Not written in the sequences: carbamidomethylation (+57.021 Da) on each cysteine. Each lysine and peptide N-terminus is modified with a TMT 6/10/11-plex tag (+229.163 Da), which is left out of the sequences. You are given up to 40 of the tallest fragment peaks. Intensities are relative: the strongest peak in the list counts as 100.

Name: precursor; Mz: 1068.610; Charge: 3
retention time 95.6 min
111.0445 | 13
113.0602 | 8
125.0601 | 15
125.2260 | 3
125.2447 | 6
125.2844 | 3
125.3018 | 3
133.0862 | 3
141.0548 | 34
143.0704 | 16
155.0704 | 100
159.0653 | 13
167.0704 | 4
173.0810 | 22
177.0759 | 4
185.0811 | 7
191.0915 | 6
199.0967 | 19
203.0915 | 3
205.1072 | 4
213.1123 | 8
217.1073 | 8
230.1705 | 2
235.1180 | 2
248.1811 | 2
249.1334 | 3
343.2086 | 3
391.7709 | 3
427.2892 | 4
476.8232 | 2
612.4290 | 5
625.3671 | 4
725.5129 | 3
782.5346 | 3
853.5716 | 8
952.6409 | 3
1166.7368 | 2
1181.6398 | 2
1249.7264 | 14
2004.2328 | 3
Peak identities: y12 at 1249.73 | y12++ at 625.37 | b4 at 612.43 | b5 +I at 725.51 | b6 +G at 782.53 | b7 +A at 853.57 | b8 +V at 952.64 | b10 +VD at 1166.74 | whole tag at 230.17
First choice: IVAVIGAVVDVQFDEGLPPILNALEVAGR
Assignment confidence: probable
Alternatives: none in contention
Modified residues: only the fixed ones
Elemental formula: C144[13C]4H244N35[15N]O42
Share of listed intensity explained: 12%
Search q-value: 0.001
Neutral mass: 3202.808 Da

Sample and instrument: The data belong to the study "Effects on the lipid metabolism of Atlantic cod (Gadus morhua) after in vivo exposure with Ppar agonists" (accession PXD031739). The sample derives from Gadus morhua. Juvenile male Atlantic cod were injected with the Ppar agonists WY-14,643 or GW501516 at low and high dose, or with solvent control. Liver proteomics with TMT 10-plex labelling was used to study effects on lipid metabolism. Experimental condition: material: liver. Peptides were generated by digestion with trypsin. Run on Q Exactive, fragmented with HCD.